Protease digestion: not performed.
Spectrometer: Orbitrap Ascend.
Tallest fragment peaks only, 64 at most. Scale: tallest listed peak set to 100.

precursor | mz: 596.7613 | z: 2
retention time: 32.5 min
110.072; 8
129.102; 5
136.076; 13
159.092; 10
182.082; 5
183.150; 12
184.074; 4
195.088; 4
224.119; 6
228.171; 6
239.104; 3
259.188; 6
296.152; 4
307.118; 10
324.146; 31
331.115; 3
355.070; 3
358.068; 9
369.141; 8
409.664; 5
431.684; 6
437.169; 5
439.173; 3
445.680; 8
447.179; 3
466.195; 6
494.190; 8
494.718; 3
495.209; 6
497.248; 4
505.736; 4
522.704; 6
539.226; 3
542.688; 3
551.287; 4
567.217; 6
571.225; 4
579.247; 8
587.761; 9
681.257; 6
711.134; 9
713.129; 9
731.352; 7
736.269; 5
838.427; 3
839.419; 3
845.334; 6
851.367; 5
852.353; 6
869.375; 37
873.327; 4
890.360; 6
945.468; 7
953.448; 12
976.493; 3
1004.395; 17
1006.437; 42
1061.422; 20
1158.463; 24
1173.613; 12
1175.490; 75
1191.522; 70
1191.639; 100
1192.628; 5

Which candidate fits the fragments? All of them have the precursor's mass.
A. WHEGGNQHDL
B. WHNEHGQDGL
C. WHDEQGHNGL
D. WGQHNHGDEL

C (WHDEQGHNGL).

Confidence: 0.99
Annotated peaks:
1006.437: y9
869.375: y8
324.146: b2
1061.422: b9
1004.395: b8
159.092: W immonium
587.761: precursor-H2O++
494.190: b8-NH3++
445.680: b7++
110.072: H immonium
852.353: y8-NH3
495.209: y9-NH3++
890.360: b7
522.704: b9-NH3++
437.169: b7-NH3++
851.367: y8-H2O
736.269: b6-NH3
497.248: y5
296.152: a2
873.327: b7-NH3
494.718: y9-H2O++
439.173: b3